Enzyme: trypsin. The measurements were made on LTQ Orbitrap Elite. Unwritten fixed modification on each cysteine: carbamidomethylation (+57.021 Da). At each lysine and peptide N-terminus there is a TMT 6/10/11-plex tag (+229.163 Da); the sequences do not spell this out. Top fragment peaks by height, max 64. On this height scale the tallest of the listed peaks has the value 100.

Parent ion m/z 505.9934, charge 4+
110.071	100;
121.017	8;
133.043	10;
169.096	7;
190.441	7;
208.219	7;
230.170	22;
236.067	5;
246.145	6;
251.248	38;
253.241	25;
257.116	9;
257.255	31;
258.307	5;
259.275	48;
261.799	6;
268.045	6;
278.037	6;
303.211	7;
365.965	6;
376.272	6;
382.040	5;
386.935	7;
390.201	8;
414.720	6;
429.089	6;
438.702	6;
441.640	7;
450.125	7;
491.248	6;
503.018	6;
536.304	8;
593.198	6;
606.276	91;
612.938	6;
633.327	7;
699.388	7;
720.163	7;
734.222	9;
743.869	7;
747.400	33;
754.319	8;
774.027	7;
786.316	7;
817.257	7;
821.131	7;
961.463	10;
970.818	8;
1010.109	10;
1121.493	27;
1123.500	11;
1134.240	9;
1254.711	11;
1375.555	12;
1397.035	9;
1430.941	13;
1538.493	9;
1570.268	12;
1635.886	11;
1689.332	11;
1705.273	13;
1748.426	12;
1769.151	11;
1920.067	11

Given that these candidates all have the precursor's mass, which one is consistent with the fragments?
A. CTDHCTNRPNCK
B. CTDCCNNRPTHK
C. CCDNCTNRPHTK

It's A: CTDHCTNRPNCK.

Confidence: confident
Ion assignments: 110.071 [immonium H], 133.043 [immonium C(cam)], 230.170 [intact tag], 376.272 [y(1)], 390.201 [b(1)], 491.248 [b(2)], 536.304 [y(2)], 606.276 [b(3)], 633.327 [y(3)-NH3], 747.400 [y(4)]